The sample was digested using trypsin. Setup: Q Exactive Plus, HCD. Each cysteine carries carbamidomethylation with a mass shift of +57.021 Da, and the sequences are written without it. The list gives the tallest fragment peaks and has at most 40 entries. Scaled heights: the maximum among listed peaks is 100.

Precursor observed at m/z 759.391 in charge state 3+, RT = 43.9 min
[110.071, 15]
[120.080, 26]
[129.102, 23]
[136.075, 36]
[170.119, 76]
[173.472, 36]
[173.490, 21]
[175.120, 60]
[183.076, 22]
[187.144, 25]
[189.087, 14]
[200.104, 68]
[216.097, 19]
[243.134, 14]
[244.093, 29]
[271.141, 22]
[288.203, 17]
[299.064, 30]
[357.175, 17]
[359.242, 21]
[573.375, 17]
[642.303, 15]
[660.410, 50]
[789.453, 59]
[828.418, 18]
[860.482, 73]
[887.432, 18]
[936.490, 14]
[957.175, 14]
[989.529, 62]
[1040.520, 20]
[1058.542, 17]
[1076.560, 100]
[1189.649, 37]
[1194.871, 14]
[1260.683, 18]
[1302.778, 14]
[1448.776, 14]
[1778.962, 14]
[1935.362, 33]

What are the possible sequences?
AQAELESVSTALSEAESK[hydroxyisobutyryl]AIR [0.90]

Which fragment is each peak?
1076.560 y9, 860.482 y7, 200.104 b2, 989.529 y8, 175.120 y1, 789.453 y6, 660.410 y5, 1189.649 y10, 183.076 b2-NH3, 271.141 b3, 359.242 y3, 1260.683 y11, 828.418 b8, 288.203 y2, 1058.542 y9-H2O, 573.375 y4, 642.303 b6, 189.087 ST internal, 243.134 EL internal, 1448.776 y13

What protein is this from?
Myosin-14 (Myh14, Q6URW6), residues 1306 to 1326.

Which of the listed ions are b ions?
b2, b3, b6 and b8.

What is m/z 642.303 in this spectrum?
m/z 642.303 represents b6, namely the first 6 residues (AQAELE), charge 1+.